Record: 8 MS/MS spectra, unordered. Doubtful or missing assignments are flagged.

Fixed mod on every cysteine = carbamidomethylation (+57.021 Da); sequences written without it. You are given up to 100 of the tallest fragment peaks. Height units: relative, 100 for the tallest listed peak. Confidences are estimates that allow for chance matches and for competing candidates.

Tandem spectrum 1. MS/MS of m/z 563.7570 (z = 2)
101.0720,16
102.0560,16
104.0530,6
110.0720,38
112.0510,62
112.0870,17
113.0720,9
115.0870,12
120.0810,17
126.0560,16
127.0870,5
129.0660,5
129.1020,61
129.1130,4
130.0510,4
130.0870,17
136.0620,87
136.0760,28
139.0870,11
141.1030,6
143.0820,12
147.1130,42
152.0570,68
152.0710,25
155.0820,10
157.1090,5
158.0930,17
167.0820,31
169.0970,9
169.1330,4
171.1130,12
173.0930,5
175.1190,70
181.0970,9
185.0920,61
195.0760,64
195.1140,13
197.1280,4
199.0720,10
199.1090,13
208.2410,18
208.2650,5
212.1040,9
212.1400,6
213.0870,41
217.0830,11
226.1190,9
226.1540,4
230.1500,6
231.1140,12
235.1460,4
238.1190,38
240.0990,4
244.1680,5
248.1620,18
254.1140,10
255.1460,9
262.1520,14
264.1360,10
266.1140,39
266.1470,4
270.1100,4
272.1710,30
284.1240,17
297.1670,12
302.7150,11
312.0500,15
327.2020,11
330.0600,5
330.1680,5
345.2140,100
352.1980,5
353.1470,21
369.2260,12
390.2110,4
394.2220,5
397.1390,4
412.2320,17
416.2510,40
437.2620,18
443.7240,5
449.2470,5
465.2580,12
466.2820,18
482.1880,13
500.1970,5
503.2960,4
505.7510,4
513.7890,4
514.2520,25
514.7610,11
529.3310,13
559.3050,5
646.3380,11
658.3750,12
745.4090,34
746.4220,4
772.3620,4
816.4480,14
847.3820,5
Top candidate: (ac)-ST(ph)ASEIAPTK, 0.60; or (ac)-S(ph)TASEIAPTK, 0.35
Positional isomers that this scan does not fully resolve.
From protein: uracil phosphoribosyltransferase (NCU01446, V5ILW3)
Labelled peaks under the best match:
m/z 345.21: y3
m/z 129.10: y1-H2O
m/z 147.11: y1
m/z 213.09: b2-H3PO4
m/z 416.25: y4
m/z 745.41: y7
m/z 248.16: y2
m/z 130.09: y1-NH3
m/z 284.12: b3-H3PO4
m/z 102.06: a1
m/z 816.45: y8
m/z 529.33: y5
m/z 658.38: y6
m/z 514.76: precursor-H3PO4 2+
m/z 327.20: y3-H2O
m/z 230.15: y2-H2O
m/z 330.17: internal SEI
m/z 500.20: b5-H3PO4
m/z 130.05: b1

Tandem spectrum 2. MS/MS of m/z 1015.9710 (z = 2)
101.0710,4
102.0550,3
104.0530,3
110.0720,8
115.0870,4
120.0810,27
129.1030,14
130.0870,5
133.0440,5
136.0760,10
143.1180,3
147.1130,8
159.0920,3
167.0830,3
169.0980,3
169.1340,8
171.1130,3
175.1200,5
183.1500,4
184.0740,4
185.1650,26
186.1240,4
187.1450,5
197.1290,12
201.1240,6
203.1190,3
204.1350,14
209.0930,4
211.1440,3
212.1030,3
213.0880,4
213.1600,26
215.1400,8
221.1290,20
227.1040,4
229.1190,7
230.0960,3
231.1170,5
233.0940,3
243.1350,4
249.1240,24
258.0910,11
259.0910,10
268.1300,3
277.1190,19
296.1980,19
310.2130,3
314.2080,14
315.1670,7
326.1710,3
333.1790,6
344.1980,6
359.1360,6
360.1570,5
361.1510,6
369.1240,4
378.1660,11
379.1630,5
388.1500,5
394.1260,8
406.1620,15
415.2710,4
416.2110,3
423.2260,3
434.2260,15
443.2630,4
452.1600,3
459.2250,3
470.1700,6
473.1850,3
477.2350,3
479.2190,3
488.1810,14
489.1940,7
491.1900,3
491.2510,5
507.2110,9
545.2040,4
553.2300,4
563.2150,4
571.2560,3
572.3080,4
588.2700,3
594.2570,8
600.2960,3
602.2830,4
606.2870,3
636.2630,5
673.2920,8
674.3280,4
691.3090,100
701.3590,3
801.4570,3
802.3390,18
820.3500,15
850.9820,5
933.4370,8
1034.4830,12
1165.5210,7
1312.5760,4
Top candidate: VLTFEEFMTIEPCTEGK, 0.99
PTMs: only the fixed ones
From protein: Diploid state maintenance protein chpA (NCU03087, V5IRK3)
Labelled peaks:
m/z 691.31: y6
m/z 120.08: imm(F)
m/z 185.17: a2
m/z 213.16: b2
m/z 249.12: internal TF
m/z 221.13: internal TF-CO
m/z 277.12: internal FE
m/z 296.20: b3-H2O
m/z 802.34: y7-H2O
m/z 820.35: y7
m/z 406.16: internal FEE
m/z 434.23: y4
m/z 314.21: b3
m/z 129.10: y1-H2O
m/z 204.14: y2
m/z 488.18: internal EPCT
m/z 1034.48: y9
m/z 197.13: internal LT-H2O
m/z 258.09: internal PC
m/z 378.17: internal TFE
m/z 259.09: internal EE
m/z 507.21: internal TFEE
m/z 673.29: y6-H2O
m/z 594.26: y5
m/z 215.14: internal LT
m/z 147.11: y1
m/z 933.44: y8
m/z 315.17: y3-H2O
m/z 1165.52: y10
m/z 333.18: y3
m/z 359.14: internal PCT
m/z 360.16: internal TFE-H2O
m/z 133.04: imm(C(cam))
m/z 130.09: y1-NH3
m/z 187.15: internal LT-CO
m/z 491.25: internal LTFE
m/z 388.15: internal FEE-H2O
m/z 553.23: internal FEEF
m/z 227.10: internal EP
m/z 572.31: b5-H2O
m/z 243.14: internal IE
m/z 545.20: internal PCTEG
m/z 186.12: y2-H2O
m/z 443.26: b4-H2O
m/z 209.09: internal EP-H2O
m/z 102.06: imm(E)
m/z 233.09: internal MT
m/z 230.10: internal PC-CO
m/z 104.05: imm(M)
m/z 416.21: y4-H2O
m/z 701.36: b6-H2O

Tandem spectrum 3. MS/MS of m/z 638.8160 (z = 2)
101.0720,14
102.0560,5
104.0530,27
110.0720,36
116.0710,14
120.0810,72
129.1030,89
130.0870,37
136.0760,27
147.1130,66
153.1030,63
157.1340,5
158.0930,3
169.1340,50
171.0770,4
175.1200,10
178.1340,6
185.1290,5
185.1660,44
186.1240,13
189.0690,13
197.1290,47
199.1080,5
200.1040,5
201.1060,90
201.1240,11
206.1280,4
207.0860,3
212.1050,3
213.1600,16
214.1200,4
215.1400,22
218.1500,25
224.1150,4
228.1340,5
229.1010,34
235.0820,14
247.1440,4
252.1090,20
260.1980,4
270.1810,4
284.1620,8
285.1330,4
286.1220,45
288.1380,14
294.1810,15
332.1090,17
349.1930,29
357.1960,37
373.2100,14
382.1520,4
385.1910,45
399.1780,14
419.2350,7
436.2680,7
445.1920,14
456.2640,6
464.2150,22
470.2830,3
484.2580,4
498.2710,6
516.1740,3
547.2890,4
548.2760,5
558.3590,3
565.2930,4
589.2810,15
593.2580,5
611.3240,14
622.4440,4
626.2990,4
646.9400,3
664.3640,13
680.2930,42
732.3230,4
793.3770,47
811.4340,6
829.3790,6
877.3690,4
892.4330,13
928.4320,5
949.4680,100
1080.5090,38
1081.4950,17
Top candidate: VPMGVLSEDMAK, 0.99
PTMs: none
From protein: acetyl-CoA C-acyltransferase (NCU04796, Q7S6N9)
Labelled peaks:
m/z 949.47: y9
m/z 129.10: y1-H2O
m/z 147.11: y1
m/z 169.13: a2
m/z 197.13: b2
m/z 793.38: y7
m/z 385.19: b4
m/z 286.12: internal PMG
m/z 680.29: y6
m/z 1080.51: y10
m/z 357.20: a4
m/z 130.09: y1-NH3
m/z 349.19: y3
m/z 104.05: imm(M)
m/z 218.15: y2
m/z 464.22: y4
m/z 332.11: internal SED
m/z 589.28: y11 2+
m/z 288.14: internal MGV
m/z 445.19: internal LSED
m/z 201.12: y2-NH3
m/z 456.26: a5
m/z 593.26: y5
m/z 102.06: imm(E)
m/z 484.26: b5
m/z 270.18: internal GVL

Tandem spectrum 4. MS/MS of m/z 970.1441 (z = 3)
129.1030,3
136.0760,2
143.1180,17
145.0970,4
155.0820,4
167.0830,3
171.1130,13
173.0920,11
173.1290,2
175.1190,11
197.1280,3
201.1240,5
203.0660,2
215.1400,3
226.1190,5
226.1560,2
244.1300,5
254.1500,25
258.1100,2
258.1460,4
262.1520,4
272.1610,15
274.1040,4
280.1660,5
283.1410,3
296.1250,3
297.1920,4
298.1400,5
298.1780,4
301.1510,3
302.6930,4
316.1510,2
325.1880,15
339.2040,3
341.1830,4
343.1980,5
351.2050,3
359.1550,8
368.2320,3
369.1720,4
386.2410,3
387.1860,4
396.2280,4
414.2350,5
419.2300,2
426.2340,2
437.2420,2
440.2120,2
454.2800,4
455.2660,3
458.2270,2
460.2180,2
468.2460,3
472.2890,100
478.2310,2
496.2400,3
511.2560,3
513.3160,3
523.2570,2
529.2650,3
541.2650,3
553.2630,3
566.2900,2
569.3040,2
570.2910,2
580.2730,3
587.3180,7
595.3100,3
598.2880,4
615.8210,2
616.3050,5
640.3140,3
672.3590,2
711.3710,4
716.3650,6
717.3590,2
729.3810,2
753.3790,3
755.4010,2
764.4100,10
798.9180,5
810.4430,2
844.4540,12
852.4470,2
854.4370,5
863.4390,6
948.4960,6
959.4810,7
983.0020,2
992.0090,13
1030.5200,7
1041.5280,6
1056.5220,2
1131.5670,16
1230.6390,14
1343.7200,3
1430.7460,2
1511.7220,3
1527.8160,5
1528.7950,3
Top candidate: GLTAADSLVSGLES(ph)PSIVTADKEDPLSR, 0.99
PTMs: phosphorylation on S14
From protein: histidine kinase (os-1, Q1K908)
Labelled peaks:
m/z 472.29: y4
m/z 254.15: b3-H2O
m/z 143.12: a2
m/z 1131.57: y10
m/z 272.16: b3
m/z 325.19: b4-H2O
m/z 1230.64: y11
m/z 171.11: b2
m/z 992.01: y19-H3PO4 2+
m/z 844.45: y7
m/z 175.12: y1
m/z 173.09: internal TA
m/z 764.41: y14 2+
m/z 359.16: internal TAAD
m/z 959.48: y8
m/z 587.32: y5
m/z 1030.52: y9
m/z 716.37: y6
m/z 948.50: y18-H3PO4 2+
m/z 863.44: y16-H3PO4 2+
m/z 298.14: internal DSL-H2O
m/z 201.12: internal SL
m/z 244.13: internal DK
m/z 343.20: b4
m/z 1527.82: y14
m/z 414.24: b5
m/z 280.17: internal PSI-H2O
m/z 798.92: y15-H3PO4 2+
m/z 262.15: y2
m/z 145.10: internal TA-CO
m/z 274.10: internal ADS
m/z 598.29: b7-H2O
m/z 155.08: internal TA-H2O
m/z 387.19: internal ADSL
m/z 454.28: y4-H2O
m/z 298.18: internal PSI
m/z 258.15: internal KE
m/z 711.37: b8-H2O
m/z 396.23: b5-H2O
m/z 197.13: internal LT-H2O
m/z 386.24: a5
m/z 1343.72: y12
m/z 455.27: y4-NH3
m/z 511.26: b6-H2O
m/z 529.27: b6
m/z 215.14: internal LT
m/z 203.07: internal DS
m/z 810.44: b9-H2O
m/z 615.82: y11 2+
m/z 755.40: y14-H2O 2+
m/z 569.30: y5-H2O
m/z 173.13: internal SL-CO
m/z 316.15: internal DSL
m/z 1430.75: y13
m/z 570.29: y5-NH3
m/z 672.36: y12 2+
m/z 258.11: internal AAD
m/z 729.38: b8
m/z 566.29: y10 2+

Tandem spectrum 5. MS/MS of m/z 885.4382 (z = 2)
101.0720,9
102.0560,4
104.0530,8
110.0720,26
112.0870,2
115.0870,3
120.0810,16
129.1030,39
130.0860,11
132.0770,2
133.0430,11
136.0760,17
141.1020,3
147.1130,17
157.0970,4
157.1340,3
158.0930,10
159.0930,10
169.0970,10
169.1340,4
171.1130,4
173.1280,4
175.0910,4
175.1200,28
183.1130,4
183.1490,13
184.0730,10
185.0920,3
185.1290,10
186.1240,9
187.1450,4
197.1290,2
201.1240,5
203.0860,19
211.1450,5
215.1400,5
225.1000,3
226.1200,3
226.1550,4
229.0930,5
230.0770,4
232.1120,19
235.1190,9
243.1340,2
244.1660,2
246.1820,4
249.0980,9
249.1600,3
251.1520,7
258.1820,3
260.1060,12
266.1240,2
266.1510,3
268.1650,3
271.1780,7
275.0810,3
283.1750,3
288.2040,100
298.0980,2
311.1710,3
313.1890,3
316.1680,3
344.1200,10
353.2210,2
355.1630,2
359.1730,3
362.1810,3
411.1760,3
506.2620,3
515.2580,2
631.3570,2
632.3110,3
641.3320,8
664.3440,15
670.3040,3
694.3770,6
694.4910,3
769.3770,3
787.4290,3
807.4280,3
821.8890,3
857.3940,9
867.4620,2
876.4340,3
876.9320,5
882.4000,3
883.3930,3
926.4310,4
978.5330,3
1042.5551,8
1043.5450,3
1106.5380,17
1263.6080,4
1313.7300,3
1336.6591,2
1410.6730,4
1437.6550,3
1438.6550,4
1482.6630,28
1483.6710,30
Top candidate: MAISSPTRFDFNDLR, 0.90
PTMs: none
From protein: Eukaryotic translation initiation factor 3 subunit M (NCU02813, Q7SEK1)
Labelled peaks:
m/z 288.20: y2
m/z 1483.67: b13 isotope
m/z 1482.66: b13
m/z 175.12: y1
m/z 203.09: b2
m/z 1106.54: b10
m/z 120.08: imm(F)
m/z 664.34: y5
m/z 158.09: y1-NH3
m/z 104.05: imm(M)
m/z 271.18: y2-NH3
m/z 876.93: precursor-NH3 2+
m/z 926.43: y7
m/z 1263.61: y10-NH3
m/z 175.09: a2
m/z 1438.66: y12-NH3 isotope
m/z 316.17: b3
m/z 876.43: precursor-H2O 2+
m/z 632.31: y10-NH3 2+
m/z 1437.66: y12-NH3
m/z 112.09: imm(R-NH3)

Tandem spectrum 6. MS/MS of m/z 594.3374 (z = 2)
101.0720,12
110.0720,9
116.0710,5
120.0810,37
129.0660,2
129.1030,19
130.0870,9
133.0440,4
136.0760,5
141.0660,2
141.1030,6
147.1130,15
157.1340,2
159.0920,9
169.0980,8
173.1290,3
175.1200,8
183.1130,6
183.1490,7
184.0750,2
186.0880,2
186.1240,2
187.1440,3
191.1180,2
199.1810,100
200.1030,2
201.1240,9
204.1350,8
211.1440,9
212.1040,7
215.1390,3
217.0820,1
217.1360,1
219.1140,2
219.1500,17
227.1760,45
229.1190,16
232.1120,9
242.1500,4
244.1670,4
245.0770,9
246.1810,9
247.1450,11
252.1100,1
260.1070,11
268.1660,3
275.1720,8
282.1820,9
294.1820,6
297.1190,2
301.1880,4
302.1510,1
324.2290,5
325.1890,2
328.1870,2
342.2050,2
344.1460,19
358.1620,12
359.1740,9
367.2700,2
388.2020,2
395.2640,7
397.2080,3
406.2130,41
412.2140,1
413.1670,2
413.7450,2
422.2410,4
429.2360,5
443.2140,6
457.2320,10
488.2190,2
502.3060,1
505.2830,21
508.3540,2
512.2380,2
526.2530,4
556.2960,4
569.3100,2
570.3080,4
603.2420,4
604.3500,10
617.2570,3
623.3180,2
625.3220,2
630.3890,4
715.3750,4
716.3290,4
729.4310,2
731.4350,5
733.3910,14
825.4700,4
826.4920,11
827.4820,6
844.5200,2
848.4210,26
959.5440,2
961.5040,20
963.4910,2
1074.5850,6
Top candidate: LLLDEVVCVK, 0.99
PTMs: only the fixed ones
From protein: LSM complex subunit LSM3 (LSM3, Q7S1Q3)
Labelled peaks:
m/z 199.18: a2
m/z 227.18: b2
m/z 406.21: y3
m/z 848.42: y7
m/z 505.28: y4
m/z 961.50: y8
m/z 344.15: internal DEV
m/z 129.10: y1-H2O
m/z 229.12: internal LD
m/z 147.11: y1
m/z 733.39: y6
m/z 358.16: internal LDE
m/z 260.11: internal VC
m/z 604.35: y5
m/z 457.23: internal LDEV
m/z 246.18: y2
m/z 201.12: internal LD-CO
m/z 359.17: internal VVC
m/z 245.08: internal DE
m/z 130.09: y1-NH3
m/z 232.11: internal VC-CO
m/z 443.21: internal DEVV
m/z 1074.59: y9
m/z 133.04: imm(C(cam))
m/z 715.38: y6-H2O
m/z 342.21: internal LLD
m/z 328.19: internal EVV
m/z 488.22: internal EVVC
m/z 388.20: y3-H2O
m/z 217.08: internal DE-CO

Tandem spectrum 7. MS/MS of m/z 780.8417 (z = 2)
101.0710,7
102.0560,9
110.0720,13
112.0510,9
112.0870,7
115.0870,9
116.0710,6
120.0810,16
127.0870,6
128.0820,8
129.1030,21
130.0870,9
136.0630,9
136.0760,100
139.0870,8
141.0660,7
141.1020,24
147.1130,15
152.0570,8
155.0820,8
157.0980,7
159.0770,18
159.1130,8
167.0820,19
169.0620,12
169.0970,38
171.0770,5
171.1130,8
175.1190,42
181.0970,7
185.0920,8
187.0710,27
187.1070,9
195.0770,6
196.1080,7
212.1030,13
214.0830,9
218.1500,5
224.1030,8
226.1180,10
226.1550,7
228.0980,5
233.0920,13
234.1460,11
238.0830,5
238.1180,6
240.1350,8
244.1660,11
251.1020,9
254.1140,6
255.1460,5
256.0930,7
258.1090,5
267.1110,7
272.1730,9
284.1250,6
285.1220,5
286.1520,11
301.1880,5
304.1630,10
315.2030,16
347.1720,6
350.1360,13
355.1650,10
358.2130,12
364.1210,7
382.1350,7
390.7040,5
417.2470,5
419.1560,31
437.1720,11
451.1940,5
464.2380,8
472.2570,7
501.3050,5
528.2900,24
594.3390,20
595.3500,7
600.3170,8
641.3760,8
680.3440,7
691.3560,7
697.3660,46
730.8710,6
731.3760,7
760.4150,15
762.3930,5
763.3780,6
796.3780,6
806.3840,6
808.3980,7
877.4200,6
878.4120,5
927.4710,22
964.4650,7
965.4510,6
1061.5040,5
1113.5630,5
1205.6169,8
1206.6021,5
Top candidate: DAYSVFT(ph)PGANGGPK, 0.99
PTMs: phosphorylation on T7
From protein: protein-tyrosine-phosphatase (NCU05364, Q1K8L1)
Labelled peaks:
m/z 136.08: imm(Y)
m/z 697.37: y8
m/z 419.16: b4-H2O
m/z 187.07: b2
m/z 927.47: y10-H3PO4
m/z 129.10: y1-H2O
m/z 159.08: a2
m/z 120.08: imm(F)
m/z 147.11: y1
m/z 212.10: internal GGP
m/z 350.14: b3
m/z 358.21: y4
m/z 169.06: b2-H2O
m/z 437.17: b4
m/z 244.17: y2
m/z 226.12: internal PGA
m/z 130.09: y1-NH3
m/z 464.24: y10-H3PO4 2+
m/z 600.32: y7
m/z 472.26: y5
m/z 680.34: y8-NH3
m/z 226.16: y2-H2O
m/z 390.70: y9-H3PO4 2+
m/z 301.19: y3
m/z 1113.56: y12-H3PO4

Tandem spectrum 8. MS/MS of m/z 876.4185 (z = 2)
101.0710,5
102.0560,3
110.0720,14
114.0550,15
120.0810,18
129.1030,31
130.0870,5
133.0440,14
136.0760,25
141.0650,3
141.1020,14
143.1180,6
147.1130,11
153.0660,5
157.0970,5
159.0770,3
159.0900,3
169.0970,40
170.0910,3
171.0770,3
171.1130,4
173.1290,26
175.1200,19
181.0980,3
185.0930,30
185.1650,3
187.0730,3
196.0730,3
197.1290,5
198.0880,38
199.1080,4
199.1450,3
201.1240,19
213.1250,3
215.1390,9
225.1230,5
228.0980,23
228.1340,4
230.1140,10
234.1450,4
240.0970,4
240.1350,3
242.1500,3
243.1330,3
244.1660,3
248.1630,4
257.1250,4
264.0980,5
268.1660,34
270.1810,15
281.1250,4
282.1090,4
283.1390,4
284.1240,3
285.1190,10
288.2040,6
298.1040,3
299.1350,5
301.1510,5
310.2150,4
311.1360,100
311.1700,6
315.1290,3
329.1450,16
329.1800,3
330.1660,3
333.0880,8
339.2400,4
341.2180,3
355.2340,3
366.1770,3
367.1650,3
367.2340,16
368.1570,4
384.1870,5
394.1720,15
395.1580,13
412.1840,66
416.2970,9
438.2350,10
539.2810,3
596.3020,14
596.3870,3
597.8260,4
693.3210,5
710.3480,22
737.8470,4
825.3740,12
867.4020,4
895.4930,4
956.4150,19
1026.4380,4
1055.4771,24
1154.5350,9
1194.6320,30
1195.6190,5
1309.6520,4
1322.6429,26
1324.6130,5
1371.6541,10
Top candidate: (ac)-ANTTPAVVMDNGTGFSK, 0.99
PTMs: acetylation on the N-terminus
From protein: Actin-related protein 3 (arp-3, P78712)
Labelled peaks:
m/z 311.14: b3-H2O
m/z 412.18: b4-H2O
m/z 268.17: internal PAV
m/z 129.10: y1-H2O
m/z 1322.64: y13
m/z 1055.48: y10
m/z 228.10: b2
m/z 710.35: y7
m/z 956.42: y9
m/z 120.08: imm(F)
m/z 367.23: internal PAVV
m/z 329.15: b3
m/z 114.06: b1
m/z 270.18: internal AVV
m/z 596.30: y6
m/z 825.37: y8
m/z 147.11: y1
m/z 438.24: y4
m/z 130.09: y1-NH3
m/z 301.15: a3
m/z 693.32: y7-NH3
m/z 234.15: y2
m/z 539.28: y5

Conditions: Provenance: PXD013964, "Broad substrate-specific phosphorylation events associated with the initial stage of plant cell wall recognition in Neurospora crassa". The sample derives from Neurospora crassa. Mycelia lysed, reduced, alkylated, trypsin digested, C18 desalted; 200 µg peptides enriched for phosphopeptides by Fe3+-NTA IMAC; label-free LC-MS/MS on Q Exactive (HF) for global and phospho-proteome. Proteins were cut into peptides with trypsin.